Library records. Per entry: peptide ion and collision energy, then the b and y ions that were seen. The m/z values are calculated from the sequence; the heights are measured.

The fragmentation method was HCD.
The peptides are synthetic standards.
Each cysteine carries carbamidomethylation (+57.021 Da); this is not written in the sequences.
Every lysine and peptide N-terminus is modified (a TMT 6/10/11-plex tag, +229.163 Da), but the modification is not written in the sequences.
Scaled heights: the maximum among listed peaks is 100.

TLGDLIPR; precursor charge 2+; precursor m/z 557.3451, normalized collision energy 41
175.119: 18 [y1+]
272.172: 33 [y2+]
331.218: 13 [b1+]
385.256: 4 [y3+]
444.302: 6 [b2+]
498.340: 58 [y4+]
501.323: 5 [b3+]
613.367: 2 [y5+]
616.350: 100 [b4+]
670.388: 8 [y6+]
729.434: 43 [b5+]
783.472: 9 [y7+]
842.518: 11 [b6+]

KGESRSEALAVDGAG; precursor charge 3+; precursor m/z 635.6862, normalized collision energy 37
147.076: 24 [y2+]
204.098: 7 [y3+]
294.218: 2 [b1++]
319.125: 3 [y4+]
387.250: 6 [b3++]
508.816: 4 [b5++]
552.332: 2 [b6++]
587.428: 3 [b1+]
616.854: 20 [b7++]
652.372: 33 [b8++]
708.914: 71 [b9++]
744.433: 100 [b10++]
793.967: 11 [b11++]
851.480: 34 [b12++]
879.991: 29 [b13++]

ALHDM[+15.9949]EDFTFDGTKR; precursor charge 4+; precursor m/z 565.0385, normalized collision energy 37
175.119: 10 [y1+]
266.692: 2 [y2++]
276.179: 37 [b3++]
301.207: 18 [b1+]
333.692: 77 [b4++]
345.727: 100 [y4++]
403.240: 4 [y5++]
407.210: 14 [b5++]
414.291: 65 [b2+]
471.731: 5 [b6++]
476.774: 11 [y6++]
527.298: 21 [y7++]
529.245: 21 [b7++]
551.350: 14 [b3+]
600.832: 41 [y8++]
602.779: 4 [b8++]
615.288: 2 [y13+++]
653.303: 2 [b9++]
658.346: 31 [y9++]
666.377: 10 [b4+]
690.446: 4 [y4+]
722.867: 26 [y10++]
784.350: 1 [b11++]
796.385: 4 [y11++]
805.473: 1 [y5+]
853.898: 2 [y12++]
952.541: 1 [y6+]

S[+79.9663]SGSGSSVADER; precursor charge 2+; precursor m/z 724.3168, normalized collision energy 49
175.119: 53 [y1+]
304.162: 100 [y2+]
397.169: 3 [b1+]
419.188: 3 [y3+]
490.226: 2 [y4+]
541.222: 1 [b3+]
589.294: 2 [y5+]
676.326: 1 [y6+]
685.276: 1 [b5+]
763.358: 1 [y7+]
820.380: 1 [y8+]

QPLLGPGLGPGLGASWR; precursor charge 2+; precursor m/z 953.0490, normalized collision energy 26
175.119: 8 [y1+]
358.229: 100 [b1+]
361.198: 2 [y2+]
448.230: 1 [y3+]
455.282: 2 [b2+]
568.366: 14 [b3+]
576.289: 4 [y5+]
612.828: 1 [y13++]
669.370: 2 [y14++]
681.450: 36 [b4+]
725.912: 1 [y15++]
738.471: 17 [b5+]
774.438: 37 [y16++]
843.447: 6 [y8+]
892.545: 2 [b7+]
900.469: 12 [y9+]
1005.629: 10 [b8+]
1013.553: 2 [y10+]
1062.651: 5 [b9+]
1070.574: 1 [y11+]
1167.627: 19 [y12+]
1216.725: 1 [b11+]
1224.648: 34 [y13+]
1329.809: 3 [b12+]
1337.732: 9 [y14+]
1457.868: 2 [b14+]
1547.869: 62 [y16+]
1730.979: 2 [b16+]

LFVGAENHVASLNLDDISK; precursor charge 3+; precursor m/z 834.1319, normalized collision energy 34
343.254: 12 [b1+]
376.276: 40 [y1+]
463.308: 27 [y2+]
490.323: 5 [b2+]
549.301: 100 [b8++]
576.392: 22 [y3+]
589.391: 8 [b3+]
598.835: 43 [b9++]
634.353: 52 [b10++]
646.413: 5 [b4+]
677.869: 15 [b11++]
691.419: 18 [y4+]
717.450: 12 [b5+]
791.433: 18 [b13++]
806.446: 35 [y5+]
846.492: 20 [b6+]
847.975: 8 [b14++]
919.530: 18 [y6+]
960.535: 67 [b7+]
963.002: 8 [b16++]
1019.544: 5 [b17++]
1033.573: 27 [y7+]
1097.594: 12 [b8+]
1146.657: 12 [y8+]
1233.689: 18 [y9+]
1304.726: 43 [y10+]
1403.794: 5 [y11+]

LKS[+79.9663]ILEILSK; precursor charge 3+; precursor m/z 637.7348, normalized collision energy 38
343.254: 23 [b1+]
350.760: 28 [b2++]
376.276: 38 [y1+]
434.259: 6 [b3++]
463.308: 100 [y2+]
547.343: 22 [b5++]
576.392: 82 [y3+]
611.864: 43 [b6++]
668.406: 13 [b7++]
689.476: 49 [y4+]
700.512: 3 [b2+]
724.948: 7 [b8++]
818.518: 36 [y5+]
931.603: 27 [y6+]
1044.687: 9 [y7+]

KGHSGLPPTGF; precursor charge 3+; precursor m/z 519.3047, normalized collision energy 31
166.086: 2 [y1+]
223.108: 2 [y2+]
463.285: 2 [b5++]
518.261: 2 [y5+]
519.827: 100 [b6++]

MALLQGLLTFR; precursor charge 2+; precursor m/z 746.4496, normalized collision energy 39
175.119: 70 [y1+]
322.187: 16 [y2+]
361.211: 83 [b1+]
423.235: 14 [y3+]
432.248: 100 [b2+]
474.287: 1 [y8++]
536.319: 10 [y4+]
545.332: 94 [b3+]
649.403: 5 [y5+]
658.416: 57 [b4+]
706.425: 26 [y6+]
786.474: 34 [b5+]
834.483: 28 [y7+]
843.496: 73 [b6+]
947.567: 34 [y8+]
956.580: 42 [b7+]
1060.651: 32 [y9+]
1069.664: 14 [b8+]
1131.688: 53 [y10+]
1170.712: 5 [b9+]